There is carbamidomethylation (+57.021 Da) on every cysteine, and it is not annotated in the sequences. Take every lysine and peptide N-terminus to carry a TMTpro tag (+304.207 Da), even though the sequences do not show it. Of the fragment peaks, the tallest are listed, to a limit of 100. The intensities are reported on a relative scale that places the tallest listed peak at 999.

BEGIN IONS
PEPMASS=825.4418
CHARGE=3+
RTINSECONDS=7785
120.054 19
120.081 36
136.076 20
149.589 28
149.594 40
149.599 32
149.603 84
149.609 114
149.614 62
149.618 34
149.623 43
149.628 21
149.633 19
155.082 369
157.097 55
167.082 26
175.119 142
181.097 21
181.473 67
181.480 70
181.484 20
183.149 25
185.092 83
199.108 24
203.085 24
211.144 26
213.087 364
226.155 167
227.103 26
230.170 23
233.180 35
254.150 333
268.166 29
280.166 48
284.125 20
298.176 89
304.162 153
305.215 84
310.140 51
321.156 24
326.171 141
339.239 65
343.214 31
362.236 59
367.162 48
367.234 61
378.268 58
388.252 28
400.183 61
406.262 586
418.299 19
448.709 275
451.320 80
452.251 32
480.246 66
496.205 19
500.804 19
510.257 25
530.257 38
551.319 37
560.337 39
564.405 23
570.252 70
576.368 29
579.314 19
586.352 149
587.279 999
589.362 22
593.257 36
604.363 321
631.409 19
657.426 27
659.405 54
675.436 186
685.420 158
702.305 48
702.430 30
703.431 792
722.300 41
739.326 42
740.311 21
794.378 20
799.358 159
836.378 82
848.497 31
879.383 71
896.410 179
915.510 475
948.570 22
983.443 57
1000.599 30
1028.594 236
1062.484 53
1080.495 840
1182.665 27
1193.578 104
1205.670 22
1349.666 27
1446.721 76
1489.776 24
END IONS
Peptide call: TPTVPDLPGVLPSPPDGPEER (secure, 99%)
Backbone bonds with an ion: 17 of 20 | From protein: Protein MTSS 1 (Mtss1, Q8R1S4) | Protein's organism: Mus musculus | Neutral mass: 2473.304 Da | Residues whose order the peaks leave open: P2-T3, P5-D6, P18-E19
Fragment ions: 155.082 (PG internal), 157.097 (GV internal), 167.082 (PS-H2O internal), 175.119 (y1), 181.097 (PT-H2O internal), 183.149 (LP-CO internal), 185.092 (PS internal), 199.108 (PT internal), 211.144 (LP internal), 213.087 (PD internal), 227.103 (PE internal), 254.150 (PGV internal), 268.166 (LPG internal), 280.166 (PTV-H2O internal), 284.125 (GPE internal), 298.176 (PTV internal), 304.162 (y2), 305.215 (intact tag), 310.140 (PPD internal), 326.171 (PDL internal), 367.162 (PPDG internal), 367.234 (LPGV internal), 378.268 (a1), 400.183 (y7++), 406.262 (b1), 448.709 (y8++), 480.246 (PDLPG internal), 496.205 (PDGPE internal), 510.257 (PTVPD internal), 530.257 (y4), 551.319 (PGVLPS internal), 570.252 (y5-NH3), 576.368 (a3), 579.314 (PDLPGV internal), 586.352 (b3-H2O), 587.279 (y5), 593.257 (PPDGPE internal), 604.363 (b3), 675.436 (a4), 685.420 (b4-H2O), 702.305 (y6), 703.431 (b4), 799.358 (y7), 879.383 (y8-NH3), 896.410 (y8), 915.510 (b6), 983.443 (y9), 1000.599 (a7), 1028.594 (b7), 1062.484 (y10-H2O), 1080.495 (y10), 1182.665 (b9), 1193.578 (y11), 1349.666 (y13), 1446.721 (y14)

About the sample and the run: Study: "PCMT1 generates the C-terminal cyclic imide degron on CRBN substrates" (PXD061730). The study covers Homo sapiens and Mus musculus. Urea lysis, reduction and alkylation, methanol-chloroform precipitation, Lys-C/trypsin digestion, TMTpro 16-plex labelling, high-pH reverse-phase fractionation into 20 pooled fractions, LC-MS/MS on an Orbitrap Eclipse. The digestion used trypsin. MS/MS on Orbitrap Eclipse, fragmentation by HCD.